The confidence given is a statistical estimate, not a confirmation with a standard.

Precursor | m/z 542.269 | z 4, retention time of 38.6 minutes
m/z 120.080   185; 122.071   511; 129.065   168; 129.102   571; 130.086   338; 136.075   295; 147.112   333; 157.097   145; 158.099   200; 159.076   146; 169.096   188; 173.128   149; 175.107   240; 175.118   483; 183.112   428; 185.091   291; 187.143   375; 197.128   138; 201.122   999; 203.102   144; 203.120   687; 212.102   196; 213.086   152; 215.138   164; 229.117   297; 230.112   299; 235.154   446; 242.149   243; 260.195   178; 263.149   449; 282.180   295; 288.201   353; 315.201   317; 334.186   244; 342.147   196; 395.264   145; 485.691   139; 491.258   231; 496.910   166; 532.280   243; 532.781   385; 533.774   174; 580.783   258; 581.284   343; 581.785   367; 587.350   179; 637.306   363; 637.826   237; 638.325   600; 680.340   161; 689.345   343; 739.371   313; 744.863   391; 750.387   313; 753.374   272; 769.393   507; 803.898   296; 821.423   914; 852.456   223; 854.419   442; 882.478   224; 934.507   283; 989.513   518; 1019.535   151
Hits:
- EVMVTTQEQTHISHEQIR - very high, 99%
Mods: none; Intensity explained: 26%; Source protein: Titin (Ttn, A2ASS6); Protein's organism: Mus musculus; Neutral mass: 2165.047 Da; Order not shown by the fragments: E1-V2, M3-V4, E8-T10, S13-Q16
Peak annotations: y1 = 175.118, a2 = 201.122, b2 = 229.117, y2 = 288.201, b3-18 = 342.147, y11-18^2+ = 680.340, y11^2+ = 689.345, y12-17^2+ = 744.863, y12^2+ = 753.374, y6 = 769.393, y13^2+ = 803.898, y14^2+ = 854.419, y7 = 882.478, y8 = 1019.535

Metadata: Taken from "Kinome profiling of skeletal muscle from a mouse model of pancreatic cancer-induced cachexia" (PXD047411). Biological source: Mus musculus. The study examines how pancreatic cancer-induced cachexia changes the active kinome of skeletal muscle. Mice received orthotopic pancreatic cancer cells or a sham surgery. Quadriceps muscle was collected when tumour-bearing mice showed cachexia and was profiled by kinase inhibitor bead enrichment and LC-MS/MS. Recorded for this sample: strain: C57BL/6J; material: quadriceps muscle; extract: multiplexed kinase inhibitor bead enrichment. Digested with trypsin. These are HCD spectra acquired on Q Exactive HF.